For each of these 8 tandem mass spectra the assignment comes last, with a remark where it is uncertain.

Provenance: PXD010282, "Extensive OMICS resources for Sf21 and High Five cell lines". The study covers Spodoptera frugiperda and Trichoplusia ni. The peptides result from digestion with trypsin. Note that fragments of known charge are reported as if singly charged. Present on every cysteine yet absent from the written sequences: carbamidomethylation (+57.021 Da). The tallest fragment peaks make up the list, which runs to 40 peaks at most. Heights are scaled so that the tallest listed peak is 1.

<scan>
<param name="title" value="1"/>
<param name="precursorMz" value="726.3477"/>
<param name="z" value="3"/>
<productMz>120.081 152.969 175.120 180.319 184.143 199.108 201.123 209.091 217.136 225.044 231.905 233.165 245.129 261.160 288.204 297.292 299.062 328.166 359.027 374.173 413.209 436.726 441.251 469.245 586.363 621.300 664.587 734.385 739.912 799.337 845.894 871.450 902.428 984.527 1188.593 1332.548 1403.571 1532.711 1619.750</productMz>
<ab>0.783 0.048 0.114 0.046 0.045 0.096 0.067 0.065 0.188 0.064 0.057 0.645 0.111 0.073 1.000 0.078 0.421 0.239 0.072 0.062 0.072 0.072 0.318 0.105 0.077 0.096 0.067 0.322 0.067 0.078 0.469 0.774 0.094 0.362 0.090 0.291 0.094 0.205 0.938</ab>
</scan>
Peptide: EPFIASGGDDGFLHIW[+31.9898]DLR [90%]
Modifications: dioxidation on W16 | Theoretical neutral mass: 2176.0225 Da | Matched intensity: 73% | Backbone bonds with an ion: 10 of 18 | Order not fixed by the main ion series: E1-F3, G7-F12, W16-D17
Assignments: 120.081 immonium F | 175.120 y1 | 199.108 a2 | 209.091 b2-18 | 217.136 PF-28 internal | 233.165 FI-28 internal | 245.129 PF internal | 261.160 FI internal | 288.204 y2 | 374.173 b3 | 469.245 b4-18 | 621.300 y4 | 734.385 y5 | 845.894 y15^2 | 871.450 y6 | 902.428 y16^2 | 984.527 y7 | 1532.711 y13 | 1619.750 y14

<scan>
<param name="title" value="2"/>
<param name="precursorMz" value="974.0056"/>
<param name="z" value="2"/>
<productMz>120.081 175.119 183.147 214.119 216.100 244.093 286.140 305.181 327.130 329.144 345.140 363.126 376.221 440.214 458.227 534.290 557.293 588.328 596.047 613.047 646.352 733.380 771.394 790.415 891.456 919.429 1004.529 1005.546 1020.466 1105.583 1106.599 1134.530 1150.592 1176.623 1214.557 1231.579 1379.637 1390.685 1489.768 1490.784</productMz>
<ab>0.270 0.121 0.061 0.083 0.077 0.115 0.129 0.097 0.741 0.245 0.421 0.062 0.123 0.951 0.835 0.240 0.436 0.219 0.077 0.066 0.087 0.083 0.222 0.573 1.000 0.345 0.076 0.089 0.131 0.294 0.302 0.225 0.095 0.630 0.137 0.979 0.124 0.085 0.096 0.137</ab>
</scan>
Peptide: [+43.0058]-AETIVDVATLTGAQGTATGK [90%]
Modifications: carbamylation on the N-terminus | Theoretical neutral mass: 1945.9956 Da | Matched intensity: 66% | Backbone bonds with an ion: 13 of 19 | Order not fixed by the main ion series: A1-E2, D6-V7, A13-Q14, G15-T16, T18-K20
Assignments: 216.100 a2 | 244.093 b2 | 286.140 DVA internal | 305.181 y3 | 327.130 b3-18 | 345.140 b3 | 376.221 y4 | 440.214 b4-18 | 458.227 b4 | 534.290 y6 | 557.293 b5 | 733.380 y8 | 771.394 b7 | 790.415 y9 | 891.456 y10 | 1004.529 y11 | 1105.583 y12 | 1176.623 y13 | 1489.768 y16 | 1490.784 y16 isotope

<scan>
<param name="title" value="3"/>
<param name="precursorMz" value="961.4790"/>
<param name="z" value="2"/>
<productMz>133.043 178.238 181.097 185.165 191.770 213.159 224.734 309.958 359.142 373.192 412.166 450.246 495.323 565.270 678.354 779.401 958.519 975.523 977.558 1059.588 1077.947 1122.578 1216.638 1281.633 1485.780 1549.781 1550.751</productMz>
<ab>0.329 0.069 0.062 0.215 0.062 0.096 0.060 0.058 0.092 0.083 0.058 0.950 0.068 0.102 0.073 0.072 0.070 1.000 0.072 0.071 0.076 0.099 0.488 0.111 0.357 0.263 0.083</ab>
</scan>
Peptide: VICPTASAM[+15.9949]PVTLN[+0.9840]AGFR [85%]
Modifications: oxidation on M9 and deamidation on N14 | Theoretical neutral mass: 1920.9438 Da | Matched intensity: 64% | Backbone bonds with an ion: 8 of 17 | Order not fixed by the main ion series: V1-I2, P4-A8, P10-V11, A15-R18
Assignments: 133.043 immonium C(cam) | 185.165 a2 | 213.159 b2 | 373.192 b3 | 450.246 y4 | 565.270 y5 | 678.354 y6 | 779.401 y7 | 975.523 y9 | 1122.578 y10 | 1549.781 y15

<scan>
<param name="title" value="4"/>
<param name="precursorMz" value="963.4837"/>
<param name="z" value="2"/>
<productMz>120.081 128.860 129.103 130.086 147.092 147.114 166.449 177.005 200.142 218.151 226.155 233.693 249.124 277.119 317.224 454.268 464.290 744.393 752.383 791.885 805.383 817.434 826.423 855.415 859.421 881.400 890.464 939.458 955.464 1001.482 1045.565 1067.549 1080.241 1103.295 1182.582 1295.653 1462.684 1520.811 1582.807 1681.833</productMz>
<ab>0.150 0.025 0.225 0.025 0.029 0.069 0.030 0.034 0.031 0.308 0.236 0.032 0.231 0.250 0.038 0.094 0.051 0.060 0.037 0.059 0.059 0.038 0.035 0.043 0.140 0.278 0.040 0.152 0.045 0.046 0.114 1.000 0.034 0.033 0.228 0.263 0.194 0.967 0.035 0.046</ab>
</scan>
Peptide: FEEPKLDPINEQFVAK plus a sodium ion in place of a proton (+21.982 Da), site not determined [90%]
Assignments: 120.081 immonium F | 129.103 y1-18 | 130.086 y1-17 | 147.114 y1 | 200.142 y2-18 | 218.151 y2 | 226.155 PK internal | 249.124 a2 | 277.119 b2 | 317.224 y3 | 454.268 PKLD internal | 464.290 y4 | 744.393 b6 | 805.383 b13^2 | 859.421 b7 | 939.458 b8-17 | 1067.549 y9 | 1182.582 y10 | 1295.653 y11 | 1462.684 b12 | 1520.811 y13

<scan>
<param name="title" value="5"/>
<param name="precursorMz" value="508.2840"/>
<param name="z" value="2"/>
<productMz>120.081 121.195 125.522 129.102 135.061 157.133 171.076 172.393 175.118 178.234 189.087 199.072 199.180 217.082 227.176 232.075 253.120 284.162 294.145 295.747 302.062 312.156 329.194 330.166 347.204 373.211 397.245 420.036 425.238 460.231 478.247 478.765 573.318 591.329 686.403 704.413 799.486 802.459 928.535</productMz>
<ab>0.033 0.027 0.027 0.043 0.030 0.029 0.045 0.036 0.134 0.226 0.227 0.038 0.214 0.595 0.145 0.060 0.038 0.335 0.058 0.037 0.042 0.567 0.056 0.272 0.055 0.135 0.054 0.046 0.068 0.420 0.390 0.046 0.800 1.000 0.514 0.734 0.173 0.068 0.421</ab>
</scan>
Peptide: unknown

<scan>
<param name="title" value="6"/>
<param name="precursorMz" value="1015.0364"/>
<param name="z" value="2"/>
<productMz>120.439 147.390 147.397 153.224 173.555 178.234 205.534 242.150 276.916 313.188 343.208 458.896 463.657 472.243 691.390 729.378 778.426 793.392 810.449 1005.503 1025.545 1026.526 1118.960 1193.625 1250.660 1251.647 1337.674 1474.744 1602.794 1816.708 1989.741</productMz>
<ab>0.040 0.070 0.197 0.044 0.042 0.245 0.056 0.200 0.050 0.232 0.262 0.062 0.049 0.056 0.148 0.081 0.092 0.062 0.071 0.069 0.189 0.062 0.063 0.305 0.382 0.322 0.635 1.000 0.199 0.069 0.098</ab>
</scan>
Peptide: GLAALQHSGPAGSAGPLAEPAR at M+1 [99%]
Modifications: none | Theoretical neutral mass: 2027.0548 Da | Matched intensity: 70% | Backbone bonds with an ion: 11 of 21 | Order not fixed by the main ion series: G1-A3, P10-A11, G12-A14, G15-A18, P20-R22
Assignments: 242.150 b3 | 313.188 b4 | 343.208 y3 | 472.243 y4 | 691.390 b7 | 778.426 b8 | 793.392 y17-17^2 | 810.449 y8 | 1025.545 y11 | 1193.625 y13 | 1250.660 y14 | 1337.674 y15 | 1474.744 y16 | 1602.794 y17

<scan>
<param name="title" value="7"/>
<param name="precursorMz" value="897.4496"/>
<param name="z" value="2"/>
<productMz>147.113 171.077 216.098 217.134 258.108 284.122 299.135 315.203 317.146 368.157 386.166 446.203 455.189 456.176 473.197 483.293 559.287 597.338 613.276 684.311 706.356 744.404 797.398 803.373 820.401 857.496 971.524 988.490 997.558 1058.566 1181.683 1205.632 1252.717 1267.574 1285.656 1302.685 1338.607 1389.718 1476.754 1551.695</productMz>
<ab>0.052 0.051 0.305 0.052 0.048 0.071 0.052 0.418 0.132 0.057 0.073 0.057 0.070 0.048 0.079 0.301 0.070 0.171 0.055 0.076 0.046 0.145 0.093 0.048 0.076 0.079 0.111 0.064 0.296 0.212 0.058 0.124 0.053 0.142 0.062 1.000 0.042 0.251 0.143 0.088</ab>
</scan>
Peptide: TNTSSPFSNLFNPAPAK at M+1 [99%]
Modifications: none | Theoretical neutral mass: 1791.8792 Da | Matched intensity: 72% | Backbone bonds with an ion: 13 of 16 | Order not fixed by the main ion series: T1-N2, P13-A14, P15-A16
Assignments: 147.113 y1 | 216.098 b2 | 299.135 b3-18 | 315.203 y3 | 317.146 b3 | 386.166 b4-18 | 446.203 PFSN internal | 473.197 b5-18 | 483.293 y5 | 559.287 PFSNL internal | 597.338 y6 | 706.356 PFSNLF internal | 744.404 y7 | 857.496 y8 | 971.524 y9 | 1058.566 y10 | 1205.632 y11 | 1285.656 y12-17 | 1302.685 y12 | 1389.718 y13 | 1476.754 y14

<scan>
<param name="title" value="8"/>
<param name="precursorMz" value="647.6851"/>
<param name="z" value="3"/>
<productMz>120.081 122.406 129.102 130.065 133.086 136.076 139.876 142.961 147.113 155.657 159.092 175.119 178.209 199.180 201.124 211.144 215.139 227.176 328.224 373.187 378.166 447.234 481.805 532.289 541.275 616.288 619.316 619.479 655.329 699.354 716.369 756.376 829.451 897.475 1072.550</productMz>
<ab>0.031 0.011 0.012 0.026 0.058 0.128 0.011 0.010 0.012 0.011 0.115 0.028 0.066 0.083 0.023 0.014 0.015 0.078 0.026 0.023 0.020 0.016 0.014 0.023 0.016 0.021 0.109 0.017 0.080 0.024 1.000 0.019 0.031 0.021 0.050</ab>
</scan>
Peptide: ILTPAPFQGWLPSGTQAR at M+1 [90%]
Modifications: none | Theoretical neutral mass: 1939.0316 Da | Matched intensity: 74% | Backbone bonds with an ion: 8 of 17 | Order not fixed by the main ion series: P4-Q8, G9-W10, G14-A17
Assignments: 120.081 immonium F | 159.092 immonium W | 175.119 y1 | 199.180 a2 | 211.144 LP internal | 215.139 LT internal | 227.176 b2 | 328.224 b3 | 373.187 PFQ internal | 532.289 y5 | 541.275 PAPFQ internal | 616.288 PFQGW internal | 619.316 y6 | 716.369 y7 | 829.451 y8 | 1072.550 y10